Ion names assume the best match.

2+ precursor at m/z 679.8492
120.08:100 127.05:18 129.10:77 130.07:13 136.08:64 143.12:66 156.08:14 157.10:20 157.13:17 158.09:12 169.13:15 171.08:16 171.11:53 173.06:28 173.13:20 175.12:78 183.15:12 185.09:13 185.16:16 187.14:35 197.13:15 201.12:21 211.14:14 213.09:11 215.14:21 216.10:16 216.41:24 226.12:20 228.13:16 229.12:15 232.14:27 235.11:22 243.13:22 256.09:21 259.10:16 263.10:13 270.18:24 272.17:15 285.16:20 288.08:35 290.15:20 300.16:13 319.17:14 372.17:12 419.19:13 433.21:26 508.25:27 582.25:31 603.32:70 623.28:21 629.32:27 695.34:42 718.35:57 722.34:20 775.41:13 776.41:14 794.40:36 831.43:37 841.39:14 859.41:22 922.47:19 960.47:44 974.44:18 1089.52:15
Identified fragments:
m/z 175.12: y1
m/z 232.14: y2
m/z 319.17: y3
m/z 433.21: y4
m/z 603.32: y6
m/z 718.35: y7
m/z 831.43: y8
m/z 960.47: y9
m/z 1089.52: y10
m/z 157.10: b2
m/z 270.18: b3
m/z 158.09: y1-NH3
m/z 129.10: a2
m/z 285.16: internal GLN
m/z 300.16: internal GLE
m/z 372.17: internal LEE
Potential peptides:
- VGLEEIDGLNSGR	99%
Modified residues: none | Formula: C56H95N17O22 | Calculated monoisotopic mass: 1357.6838 Da | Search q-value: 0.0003 | Cleavage: one end was not made by the enzyme | Order not fixed by the main ion series: V1-G2, G8-L9

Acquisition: Recorded for this sample: material: conidial surface peptides (trypsin shaving); medium: potato dextrose agar. Protease used: trypsin. These spectra were measured on Q Exactive HF.